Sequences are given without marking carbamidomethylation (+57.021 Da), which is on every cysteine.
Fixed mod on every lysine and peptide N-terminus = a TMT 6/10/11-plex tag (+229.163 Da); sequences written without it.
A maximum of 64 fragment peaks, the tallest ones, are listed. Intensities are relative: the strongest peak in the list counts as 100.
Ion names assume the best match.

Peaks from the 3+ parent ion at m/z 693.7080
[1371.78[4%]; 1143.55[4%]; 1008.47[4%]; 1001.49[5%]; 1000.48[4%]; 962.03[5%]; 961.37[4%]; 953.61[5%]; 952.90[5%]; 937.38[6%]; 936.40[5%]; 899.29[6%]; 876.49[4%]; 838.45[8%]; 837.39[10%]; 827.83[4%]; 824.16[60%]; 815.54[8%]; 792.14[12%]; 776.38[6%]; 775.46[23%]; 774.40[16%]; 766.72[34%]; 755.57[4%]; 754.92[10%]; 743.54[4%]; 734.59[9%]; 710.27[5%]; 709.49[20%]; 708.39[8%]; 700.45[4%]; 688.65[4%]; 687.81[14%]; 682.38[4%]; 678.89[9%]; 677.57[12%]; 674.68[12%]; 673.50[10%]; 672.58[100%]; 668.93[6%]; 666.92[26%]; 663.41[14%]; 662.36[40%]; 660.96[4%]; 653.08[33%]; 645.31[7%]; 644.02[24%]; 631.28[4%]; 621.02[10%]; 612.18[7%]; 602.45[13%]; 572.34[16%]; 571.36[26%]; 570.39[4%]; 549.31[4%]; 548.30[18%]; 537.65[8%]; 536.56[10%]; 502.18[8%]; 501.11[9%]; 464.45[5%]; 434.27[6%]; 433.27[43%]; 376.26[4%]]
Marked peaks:
376.26	y1+
433.27	y2+
434.27	y2+ M+1
464.45	b6++
501.11	b2+
548.30	y3+
549.31	y3+ M+1
602.45	b8++ or a3+
644.02	b9-H2O++
645.31	y4-NH3+
653.08	b9++
662.36	y4+
663.41	y4+ M+1
668.93	y10++
687.81	prec-H2O+++
700.45	b10-H2O++
709.49	b10++
743.54	b4+
766.72	b11++
775.46	y5+
776.38	y5+ M+1
824.16	b12++
876.49	y6+
Best match: RDEIAIM(ox)ETINN(deam)GK (high)
Elemental formula: C82[13C]8H153N21[15N]2O30S
Explained intensity: 48%
Bonds covered: 9 of 13
Protein: 4-trimethylaminobutyraldehyde dehydrogenase (Aldh9a1, Q9JLJ3)
Position in protein: 88-101
Measured neutral mass: 2078.102 Da
Stretches of unproven order: R1-D2, E3-I4, A5-I6, M7-E8

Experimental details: Sampled organism(s): Rattus norvegicus. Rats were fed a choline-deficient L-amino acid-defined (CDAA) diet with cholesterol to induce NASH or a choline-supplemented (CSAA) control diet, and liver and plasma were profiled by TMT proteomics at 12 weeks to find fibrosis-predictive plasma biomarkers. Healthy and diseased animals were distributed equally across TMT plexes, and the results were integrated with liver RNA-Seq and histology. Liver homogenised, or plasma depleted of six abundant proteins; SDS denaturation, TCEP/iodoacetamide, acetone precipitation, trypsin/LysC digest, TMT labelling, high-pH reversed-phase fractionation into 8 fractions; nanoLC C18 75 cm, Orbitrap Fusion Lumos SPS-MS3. Recorded for this sample: strain: Han Wistar (RjHan:WI); time: 12 weeks on diet; diet: CDAA and CSAA animals mixed in one TMT plex. Peptides were produced with trypsin as the protease. Setup: Orbitrap Fusion Lumos, CID. Fragment masses are of low resolution, good to about 0.5 m/z.